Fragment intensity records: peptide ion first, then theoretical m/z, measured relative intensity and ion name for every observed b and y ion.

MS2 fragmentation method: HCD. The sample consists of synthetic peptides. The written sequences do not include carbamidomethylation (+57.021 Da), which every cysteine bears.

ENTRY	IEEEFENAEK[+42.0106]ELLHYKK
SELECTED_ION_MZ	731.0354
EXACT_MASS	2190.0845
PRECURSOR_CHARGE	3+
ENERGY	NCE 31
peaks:
	1414.769 | 15% (y(11)+)
	1300.726 | 27% (y(10)+)
	1229.689 | 35% (y(9)+)
	1100.646 | 55% (y(8)+)
	1039.507 | 78% (y(16)++)
	974.986 | 99% (y(15)++)
	930.541 | 35% (y(7)+)
	910.465 | 31% (y(14)++)
	845.944 | 88% (y(13)++)
	801.498 | 15% (y(6)+)
	772.409 | 44% (y(12)++)
	707.888 | 38% (y(11)++)
	650.867 | 10% (y(10)++)
	575.330 | 42% (y(4)+)
	438.271 | 36% (y(3)+)
	372.177 | 24% (b(3)+)
	275.208 | 15% (y(2)+)
	243.134 | 100% (b(2)+)
	147.113 | 40% (y(1)+)

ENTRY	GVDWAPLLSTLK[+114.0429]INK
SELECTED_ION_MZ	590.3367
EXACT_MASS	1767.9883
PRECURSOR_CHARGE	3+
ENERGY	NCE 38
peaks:
	1311.799 | 4% (y(11)+)
	1240.762 | 43% (y(10)+)
	1143.710 | 23% (y(9)+)
	1030.625 | 76% (y(8)+)
	917.541 | 100% (y(7)+)
	830.509 | 26% (y(6)+)
	729.462 | 28% (y(5)+)
	656.403 | 6% (y(11)++)
	626.293 | 2% (b(6)+)
	620.885 | 30% (y(10)++)
	616.378 | 44% (y(4)+)
	572.358 | 2% (y(9)++)
	529.241 | 11% (b(5)+)
	458.203 | 4% (b(4)+)
	374.240 | 28% (y(3)+)
	272.124 | 22% (b(3)+)
	261.156 | 49% (y(2)+)
	157.097 | 58% (b(2)+)
	147.113 | 11% (y(1)+)

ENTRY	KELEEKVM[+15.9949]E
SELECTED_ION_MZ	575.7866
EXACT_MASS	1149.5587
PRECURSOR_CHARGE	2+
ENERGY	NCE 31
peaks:
	1022.471 | 58% (y(8)+)
	893.428 | 100% (y(7)+)
	856.477 | 24% (b(7)+)
	780.344 | 42% (y(6)+)
	757.409 | 22% (b(6)+)
	651.302 | 38% (y(5)+)
	629.314 | 14% (b(5)+)
	522.259 | 31% (y(4)+)
	500.271 | 19% (b(4)+)
	295.096 | 45% (y(2)+)
	258.145 | 22% (b(2)+)

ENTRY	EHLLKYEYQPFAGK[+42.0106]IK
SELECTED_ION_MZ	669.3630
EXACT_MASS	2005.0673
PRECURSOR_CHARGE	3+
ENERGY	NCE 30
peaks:
	1385.710 | 2% (y(11)+)
	1222.647 | 2% (y(10)+)
	1204.600 | 6% (b(9)+)
	1093.604 | 3% (y(9)+)
	1076.541 | 6% (b(8)+)
	930.541 | 2% (y(8)+)
	870.490 | 5% (y(14)++)
	813.948 | 4% (y(13)++)
	802.482 | 100% (y(7)+)
	784.435 | 5% (b(6)+)
	757.406 | 4% (y(12)++)
	705.429 | 18% (y(6)+)
	621.372 | 2% (b(5)+)
	602.803 | 5% (b(9)++)
	558.361 | 25% (y(5)+)
	538.774 | 8% (b(8)++)
	493.277 | 8% (b(4)+)
	487.324 | 13% (y(4)+)
	430.302 | 2% (y(3)+)
	401.745 | 28% (y(7)++)
	380.193 | 19% (b(3)+)
	353.218 | 2% (y(6)++)
	267.109 | 26% (b(2)+)
	260.197 | 4% (y(2)+)
	147.113 | 3% (y(1)+)

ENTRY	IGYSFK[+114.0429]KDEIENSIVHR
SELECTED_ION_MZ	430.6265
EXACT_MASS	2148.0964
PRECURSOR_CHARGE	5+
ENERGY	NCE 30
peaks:
	1182.579 | 1% (b(9)+)
	854.448 | 12% (y(7)+)
	791.421 | 3% (y(12)++)
	725.405 | 22% (y(6)+)
	712.856 | 1% (b(11)++)
	670.352 | 6% (y(11)++)
	648.335 | 1% (b(10)++)
	611.362 | 24% (y(5)+)
	606.304 | 6% (y(10)++)
	605.983 | 3% (y(14)+++)
	591.793 | 2% (b(9)++)
	576.972 | 2% (y(13)+++)
	527.950 | 1% (y(12)+++)
	524.330 | 22% (y(4)+)
	484.270 | 3% (y(8)++)
	447.237 | 2% (y(11)+++)
	427.728 | 7% (y(7)++)
	411.246 | 100% (y(3)+)
	363.206 | 6% (y(6)++)
	334.176 | 2% (b(3)+)
	312.178 | 39% (y(2)+)
	306.185 | 6% (y(5)++)
	262.669 | 3% (y(4)++)
	206.127 | 8% (y(3)++)
	175.119 | 27% (y(1)+)
	171.113 | 8% (b(2)+)
	156.593 | 5% (y(2)++)

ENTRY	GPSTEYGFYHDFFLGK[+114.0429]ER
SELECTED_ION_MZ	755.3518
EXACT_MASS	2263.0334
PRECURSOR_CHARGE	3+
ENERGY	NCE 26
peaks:
	1629.781 | 2% (y(12)+)
	1425.691 | 2% (y(10)+)
	1262.628 | 7% (y(9)+)
	1125.569 | 15% (y(8)+)
	1055.487 | 99% (y(16)++)
	1011.971 | 64% (y(15)++)
	1010.542 | 16% (y(7)+)
	961.447 | 57% (y(14)++)
	896.926 | 100% (y(13)++)
	863.473 | 18% (y(6)+)
	831.367 | 3% (b(14)++)
	815.394 | 63% (y(12)++)
	786.883 | 10% (y(11)++)
	716.405 | 24% (y(5)+)
	713.349 | 12% (y(10)++)
	701.291 | 4% (b(12)++)
	635.267 | 3% (b(6)+)
	631.817 | 14% (y(9)++)
	627.757 | 7% (b(11)++)
	603.321 | 34% (y(4)+)
	570.243 | 2% (b(10)++)
	546.299 | 3% (y(3)+)
	472.204 | 10% (b(5)+)
	358.706 | 3% (y(5)++)
	343.161 | 5% (b(4)+)
	304.162 | 3% (y(2)+)
	242.114 | 19% (b(3)+)
	175.119 | 6% (y(1)+)
	155.081 | 25% (b(2)+)

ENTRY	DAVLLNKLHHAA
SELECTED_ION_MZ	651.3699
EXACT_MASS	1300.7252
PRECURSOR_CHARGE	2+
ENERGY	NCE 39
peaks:
	1016.600 | 7% (y(9)+)
	1004.589 | 3% (b(9)+)
	903.516 | 10% (y(8)+)
	867.530 | 6% (b(8)+)
	790.432 | 14% (y(7)+)
	676.389 | 7% (y(6)+)
	548.294 | 7% (y(5)+)
	512.308 | 3% (b(5)+)
	508.804 | 3% (y(9)++)
	452.262 | 3% (y(8)++)
	435.210 | 30% (y(4)+)
	434.269 | 1% (b(8)++)
	399.224 | 20% (b(4)+)
	395.720 | 3% (y(7)++)
	298.151 | 53% (y(3)+)
	286.140 | 100% (b(3)+)
	187.071 | 87% (b(2)+)
	161.092 | 3% (y(2)+)

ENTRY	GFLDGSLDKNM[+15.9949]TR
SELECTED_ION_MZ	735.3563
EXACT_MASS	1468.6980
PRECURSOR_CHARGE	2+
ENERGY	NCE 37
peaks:
	1265.615 | 5% (y(11)+)
	1152.531 | 48% (y(10)+)
	1037.504 | 40% (y(9)+)
	980.483 | 15% (y(8)+)
	893.451 | 24% (y(7)+)
	780.367 | 50% (y(6)+)
	665.340 | 55% (y(5)+)
	633.311 | 27% (y(11)++)
	577.262 | 13% (b(6)+)
	576.769 | 32% (y(10)++)
	537.245 | 37% (y(4)+)
	519.256 | 60% (y(9)++)
	490.745 | 8% (y(8)++)
	447.229 | 5% (y(7)++)
	433.208 | 5% (b(4)+)
	423.202 | 11% (y(3)+)
	390.687 | 3% (y(6)++)
	318.181 | 19% (b(3)+)
	276.167 | 24% (y(2)+)
	205.097 | 100% (b(2)+)
	175.119 | 39% (y(1)+)